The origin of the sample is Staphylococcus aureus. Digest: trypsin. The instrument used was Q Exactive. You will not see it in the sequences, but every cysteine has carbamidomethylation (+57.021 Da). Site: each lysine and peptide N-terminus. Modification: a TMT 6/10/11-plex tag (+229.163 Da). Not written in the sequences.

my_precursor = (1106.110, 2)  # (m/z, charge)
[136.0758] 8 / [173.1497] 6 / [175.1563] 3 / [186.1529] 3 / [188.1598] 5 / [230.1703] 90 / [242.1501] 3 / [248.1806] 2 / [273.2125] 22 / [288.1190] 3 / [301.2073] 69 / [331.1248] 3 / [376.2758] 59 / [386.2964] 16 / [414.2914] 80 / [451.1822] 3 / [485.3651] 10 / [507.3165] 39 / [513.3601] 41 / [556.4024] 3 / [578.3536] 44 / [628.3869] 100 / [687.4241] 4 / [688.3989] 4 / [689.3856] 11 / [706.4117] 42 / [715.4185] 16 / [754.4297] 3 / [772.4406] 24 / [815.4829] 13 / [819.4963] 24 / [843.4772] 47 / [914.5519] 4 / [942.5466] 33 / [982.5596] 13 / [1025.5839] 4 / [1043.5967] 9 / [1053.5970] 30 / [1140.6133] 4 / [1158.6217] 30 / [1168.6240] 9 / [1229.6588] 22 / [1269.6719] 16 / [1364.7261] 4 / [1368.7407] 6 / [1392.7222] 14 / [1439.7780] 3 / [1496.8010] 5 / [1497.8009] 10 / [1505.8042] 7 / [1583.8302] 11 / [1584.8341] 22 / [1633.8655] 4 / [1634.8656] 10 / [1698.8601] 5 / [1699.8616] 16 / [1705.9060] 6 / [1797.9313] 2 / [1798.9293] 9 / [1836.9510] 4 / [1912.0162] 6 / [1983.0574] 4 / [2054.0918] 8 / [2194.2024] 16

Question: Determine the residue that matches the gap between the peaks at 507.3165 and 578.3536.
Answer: They sit 71.0371 apart, and that matches alanine (A) (residue mass 71.0371).

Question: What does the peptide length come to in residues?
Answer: The peptide is 17 residues long.

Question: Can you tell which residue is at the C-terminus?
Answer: The residue is lysine (K).

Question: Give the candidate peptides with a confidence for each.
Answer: {"ALVDSGAVTDAYIQAMK": "99%"}

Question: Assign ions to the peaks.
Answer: imm Y (136.0758); intact tag (230.1703); int(IQ) (242.1501); a1 (273.2125); int(TDA) (288.1190); b1 (301.2073); int(DSGA) (331.1248); y1 (376.2758); a2 (386.2964); b2 (414.2914); int(TDAY) (451.1822); a3 (485.3651); y2 (507.3165); b3 (513.3601); y3 (578.3536); b4 (628.3869); a5 (687.4241); y4-H2O (688.3989); y4-NH3 (689.3856); y4 (706.4117); b5 (715.4185); b6-H2O (754.4297); b6 (772.4406); a7 (815.4829); y5 (819.4963); b7 (843.4772); a8 (914.5519); b8 (942.5466); y6 (982.5596); b9-H2O (1025.5839); b9 (1043.5967); y7 (1053.5970); b10-H2O (1140.6133); b10 (1158.6217); y8 (1168.6240); b11 (1229.6588); y9 (1269.6719); a12 (1364.7261); y10 (1368.7407); b12 (1392.7222); y11 (1439.7780); y12 (1496.8010); b13 (1505.8042); y13 (1583.8302); b14 (1633.8655); y14 (1698.8601); y15 (1797.9313)

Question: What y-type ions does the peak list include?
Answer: y1, y2, y3, y4, y5, y6, y7, y8, y9, y10, y11, y12, y13, y14 and y15.

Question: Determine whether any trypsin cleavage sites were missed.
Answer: No missed cleavages.

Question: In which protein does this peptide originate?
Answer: Mannitol-specific phosphotransferase enzyme IIA component (mtlF, P0A0D7), residues 29 to 45.

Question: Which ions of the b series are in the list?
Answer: b1, b2, b3, b4, b5, b6, b7, b8, b9, b10, b11, b12, b13 and b14.